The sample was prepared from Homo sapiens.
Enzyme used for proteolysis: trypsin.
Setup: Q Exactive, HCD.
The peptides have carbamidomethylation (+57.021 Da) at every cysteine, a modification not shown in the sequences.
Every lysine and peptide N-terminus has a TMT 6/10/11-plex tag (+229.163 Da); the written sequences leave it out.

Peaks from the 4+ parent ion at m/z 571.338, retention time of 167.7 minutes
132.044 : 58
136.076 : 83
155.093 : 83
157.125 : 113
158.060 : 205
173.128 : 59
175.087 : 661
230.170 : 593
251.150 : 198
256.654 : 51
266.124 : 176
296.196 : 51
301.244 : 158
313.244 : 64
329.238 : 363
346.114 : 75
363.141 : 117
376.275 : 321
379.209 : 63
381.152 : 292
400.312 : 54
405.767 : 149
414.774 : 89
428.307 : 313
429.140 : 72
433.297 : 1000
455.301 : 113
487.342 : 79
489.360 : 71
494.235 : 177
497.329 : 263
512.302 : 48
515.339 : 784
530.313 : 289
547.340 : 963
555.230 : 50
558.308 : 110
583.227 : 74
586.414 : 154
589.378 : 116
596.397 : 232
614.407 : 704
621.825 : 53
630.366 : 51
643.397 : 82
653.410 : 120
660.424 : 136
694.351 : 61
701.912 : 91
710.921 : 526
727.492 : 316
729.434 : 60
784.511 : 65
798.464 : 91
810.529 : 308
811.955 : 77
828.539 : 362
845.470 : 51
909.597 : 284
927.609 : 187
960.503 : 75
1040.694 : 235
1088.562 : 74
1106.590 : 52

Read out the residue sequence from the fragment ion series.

Precursor record: m/z 571.338 | charge 4+ | neutral mass 2281.323 Da.

y ladder, read from the C-terminal end, beginning with water plus a proton (19.018):
y1 376.275: +357.257 = K(+229.16)
y2 433.297: +57.022 = G
y3 547.340: +114.043 = N
y4 660.424: +113.084 = L/I
What is left from the last y ion to MH+: 1621.91 = an unread stretch

The b ions, taken from the N-terminus, build up from a proton (1.007):
b1 329.238: +328.231 = V with the terminal +229.16
b2 428.307: +99.069 = V
b3 515.339: +87.032 = S
b4 614.407: +99.068 = V
b5 727.492: +113.085 = L/I
b6 828.539: +101.047 = T
b7 927.609: +99.070 = V
b8 1040.694: +113.085 = L/I

Given the precursor mass, the b ion at 1040.694 and the y ion at 660.424 break bonds that are 582.22 apart: an unread stretch

So far the sequence reads VVSVLTVL{582.22}LNGK, with masses in place of the unread parts. Leu and Ile weigh the same, so both are written L.

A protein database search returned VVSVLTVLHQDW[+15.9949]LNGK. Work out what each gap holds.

582.22 = HQDW[+15.9949] (calculated 582.219)
The peptide's calculated mass is 2281.320 Da.

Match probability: 90%
Peak annotations: 376.275 y1 +K | 433.297 y2 +G | 547.340 y3 +N | 660.424 y4 +L | 621.825 y8++ | 329.238 b1 +V | 428.307 b2 +V | 515.339 b3 +S | 614.407 b4 +V | 727.492 b5 +L | 828.539 b6 +T | 927.609 b7 +V | 1040.694 b8 +L | 589.378 b9++ +H | 653.410 b10++ +Q | 710.921 b11++ +D | 811.955 b12++ +W[+15.9949] | 530.313 y3-NH3 | 643.397 y4-NH3 | 845.470 y5-NH3 | 960.503 y6-NH3 | 1088.562 y7-NH3 | 497.329 b3-H2O | 596.397 b4-H2O | 810.529 b6-H2O | 909.597 b7-H2O | 701.912 b11-H2O++ | 301.244 a1 | 400.312 a2 | 487.342 a3 | 586.414 a4 | 251.150 internal LH | 266.124 internal HQ | 379.209 internal LHQ | 381.152 internal HQD | 494.235 internal LHQD | 583.227 internal HQDW[+15.9949] | 230.170 tag ion